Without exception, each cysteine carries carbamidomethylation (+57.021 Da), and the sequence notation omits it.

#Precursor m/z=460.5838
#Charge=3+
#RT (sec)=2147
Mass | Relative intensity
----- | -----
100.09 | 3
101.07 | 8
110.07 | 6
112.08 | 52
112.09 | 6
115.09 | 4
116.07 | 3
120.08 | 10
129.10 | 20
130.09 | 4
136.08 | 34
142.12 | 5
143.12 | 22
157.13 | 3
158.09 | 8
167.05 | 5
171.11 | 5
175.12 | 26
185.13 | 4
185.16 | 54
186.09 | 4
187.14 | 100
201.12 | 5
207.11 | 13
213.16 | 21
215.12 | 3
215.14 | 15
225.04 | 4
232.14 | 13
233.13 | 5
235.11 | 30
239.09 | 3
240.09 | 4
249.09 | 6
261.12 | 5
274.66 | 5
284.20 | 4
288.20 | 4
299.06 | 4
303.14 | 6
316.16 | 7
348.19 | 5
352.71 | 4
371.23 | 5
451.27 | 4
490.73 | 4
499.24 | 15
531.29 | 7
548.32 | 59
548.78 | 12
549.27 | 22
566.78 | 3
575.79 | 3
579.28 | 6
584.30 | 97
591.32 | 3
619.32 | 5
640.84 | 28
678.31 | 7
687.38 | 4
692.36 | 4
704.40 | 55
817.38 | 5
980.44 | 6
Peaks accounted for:
  175.12 y1 +R
  232.14 y2 +G
  549.27 y5 +PYG
  678.31 y6 +E
  499.24 y8^2 +YR
  548.78 y9^2 +V
  584.30 y10^2 +A
  640.84 y11^2 +L
  213.16 b2 +VL
  284.20 b3 +A
  158.09 y1-17
  215.12 y2-17
  817.38 y7-17
  490.73 y8-17^2
  185.16 a2
  112.09 immonium R-17
  136.08 immonium Y
Putative IDs: {"VLAVYREPYGGR": "secure, 99%"}
Molecular formula: C63H98N18O17
Theoretical neutral mass: 1378.7357 Da
Mass error: -4.5 ppm
Bonds covered: 8 of 11
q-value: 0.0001
Source protein: ParB-like N-terminal domain-containing protein (NITMOv2_0036, A0A0K2G6C6)
Species: Nitrospira moscoviensis
Measured neutral mass: 1378.730 Da
Stretches of unproven order: Y5-R6, P8-G10

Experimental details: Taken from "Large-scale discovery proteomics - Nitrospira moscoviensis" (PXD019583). Sample source (organism): Nitrospira moscoviensis. Sample details: run type: fraction series; strain: M-1; genome: NZ_CP011801.1; material: cells; medium: NOB mineral salts medium with nitrite; setting: membrane bioreactor, steady state; extract: soluble protein fraction, high pH reversed-phase fractionated; fraction: high pH fraction 4. Cleavage enzyme: trypsin. MS instrument: Q Exactive.